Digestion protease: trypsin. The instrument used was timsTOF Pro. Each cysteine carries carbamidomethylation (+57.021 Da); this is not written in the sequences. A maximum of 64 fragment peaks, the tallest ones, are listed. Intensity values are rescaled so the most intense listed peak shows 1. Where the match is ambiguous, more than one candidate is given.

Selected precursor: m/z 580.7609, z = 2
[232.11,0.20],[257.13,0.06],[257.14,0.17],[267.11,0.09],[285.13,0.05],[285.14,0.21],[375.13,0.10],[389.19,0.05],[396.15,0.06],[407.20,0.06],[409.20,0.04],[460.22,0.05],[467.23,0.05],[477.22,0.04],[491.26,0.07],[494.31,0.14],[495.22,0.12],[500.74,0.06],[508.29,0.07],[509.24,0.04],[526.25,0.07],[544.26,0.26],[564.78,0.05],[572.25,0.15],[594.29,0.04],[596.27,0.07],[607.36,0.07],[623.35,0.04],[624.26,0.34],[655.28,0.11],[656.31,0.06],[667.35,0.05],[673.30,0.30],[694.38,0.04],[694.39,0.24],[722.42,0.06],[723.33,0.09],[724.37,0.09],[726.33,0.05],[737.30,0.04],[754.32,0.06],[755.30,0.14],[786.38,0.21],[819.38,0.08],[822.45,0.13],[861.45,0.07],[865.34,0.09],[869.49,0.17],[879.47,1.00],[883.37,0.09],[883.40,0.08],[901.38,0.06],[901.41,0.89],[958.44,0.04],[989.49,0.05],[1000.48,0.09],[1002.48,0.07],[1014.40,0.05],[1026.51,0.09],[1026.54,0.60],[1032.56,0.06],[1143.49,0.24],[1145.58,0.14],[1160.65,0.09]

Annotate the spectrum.
ion	m/z
y3 +EMK	407.20
y4 +H	544.26
y5 +E	673.30
y6 +L	786.38
y7 +D	901.41
y8 +V	1000.48
y8++	500.74
b3 +CVD	375.13
b6 +LEH	754.32
b7 +E	883.37
b8 +M	1014.40
y3-H2O	389.19
y4-H2O	526.25
y5-H2O	655.28
y7-H2O	883.40
a2	232.11
EHE internal	396.15
DLEH internal	495.22
LEHE internal	509.24

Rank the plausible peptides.
#1 CVDLEHEMK, 99%